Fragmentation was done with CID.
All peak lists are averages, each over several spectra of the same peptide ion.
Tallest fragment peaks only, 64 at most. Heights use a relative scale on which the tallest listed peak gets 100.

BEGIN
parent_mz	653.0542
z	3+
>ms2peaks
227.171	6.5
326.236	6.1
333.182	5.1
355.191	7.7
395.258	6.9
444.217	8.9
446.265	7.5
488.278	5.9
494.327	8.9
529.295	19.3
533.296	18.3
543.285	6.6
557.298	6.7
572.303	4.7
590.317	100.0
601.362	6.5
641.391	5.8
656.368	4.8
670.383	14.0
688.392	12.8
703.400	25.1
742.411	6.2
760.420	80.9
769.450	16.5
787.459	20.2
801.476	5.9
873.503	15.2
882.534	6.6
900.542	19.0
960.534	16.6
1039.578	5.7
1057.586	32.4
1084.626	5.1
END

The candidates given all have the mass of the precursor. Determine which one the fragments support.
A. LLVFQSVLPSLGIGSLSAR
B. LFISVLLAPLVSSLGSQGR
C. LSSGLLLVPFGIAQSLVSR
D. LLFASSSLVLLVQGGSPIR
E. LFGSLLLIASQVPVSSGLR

A. Matched b and y fragment ions: 17 for A, 0 for B, 3 for C, 2 for D and 0 for E.

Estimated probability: 99%
Matched peaks:
- 227.171: b2
- 326.236: b3
- 333.182: y3
- 355.191: int. PSLG
- 446.265: y4
- 488.278: int. LVFQ
- 529.295: y11^2
- 533.296: y5
- 572.303: y6-18
- 590.317: y6
- 601.362: b5
- 670.383: b6-18
- 688.392: b6
- 703.400: y7
- 742.411: y8-18
- 760.420: y8
- 769.450: b7-18
- 787.459: b7
- 873.503: y9
- 882.534: b8-18
- 900.542: b8
- 960.534: y10
- 1039.578: y11-18
- 1057.586: y11
- 1084.626: b10